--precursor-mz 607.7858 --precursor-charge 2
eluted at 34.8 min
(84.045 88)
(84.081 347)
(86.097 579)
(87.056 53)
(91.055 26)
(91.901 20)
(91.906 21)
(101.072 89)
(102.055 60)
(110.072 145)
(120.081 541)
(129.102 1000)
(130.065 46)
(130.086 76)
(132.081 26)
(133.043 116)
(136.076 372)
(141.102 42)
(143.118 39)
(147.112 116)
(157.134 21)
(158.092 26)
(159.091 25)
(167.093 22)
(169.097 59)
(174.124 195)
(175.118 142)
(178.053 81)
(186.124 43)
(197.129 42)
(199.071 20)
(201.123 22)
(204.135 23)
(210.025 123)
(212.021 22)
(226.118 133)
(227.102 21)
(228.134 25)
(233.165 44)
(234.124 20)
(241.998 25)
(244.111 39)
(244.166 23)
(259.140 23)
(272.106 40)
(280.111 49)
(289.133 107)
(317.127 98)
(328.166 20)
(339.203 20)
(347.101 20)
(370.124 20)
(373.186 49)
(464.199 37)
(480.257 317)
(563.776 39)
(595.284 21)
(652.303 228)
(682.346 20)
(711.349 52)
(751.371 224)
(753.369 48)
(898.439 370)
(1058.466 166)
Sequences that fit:
  [+57.0215]-VC[+57.0215]FVGDGFTR: 0.85
Molecular formula: C53H79N15O16S; Calculated mass: 1213.5550 Da; Error: +1.7 ppm; Share of listed intensity explained: 49%; Bonds covered: 7 of 9; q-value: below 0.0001; Source protein: Ribosome biogenesis protein NSA2 homolog (NSA2, O95478); Residues the ladder does not order: G7-T9
Annotation: 120.081 imm. F, 129.102 a1, 133.043 imm. C(cam), 158.092 y1-NH3, 175.118 y1, 259.140 y2-NH3, 289.133 a2, 317.127 b2, 464.199 b3, 480.257 y4, 595.284 y5, 652.303 y6, 751.371 y7, 898.439 y8, 1058.466 y9

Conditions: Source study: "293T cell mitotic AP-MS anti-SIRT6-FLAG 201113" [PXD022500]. Organism of origin: Homo sapiens. Conditions of this sample: strain: HEK293T; material: cells; treatment: paclitaxel (mitotic arrest); time: mitosis; medium: DMEM with 10% fetal bovine serum; extract: anti-FLAG immunoprecipitation, in-gel digest. Proteins were proteolysed with trypsin. The measurements used Q Exactive HF as the mass spectrometer and HCD for fragmentation.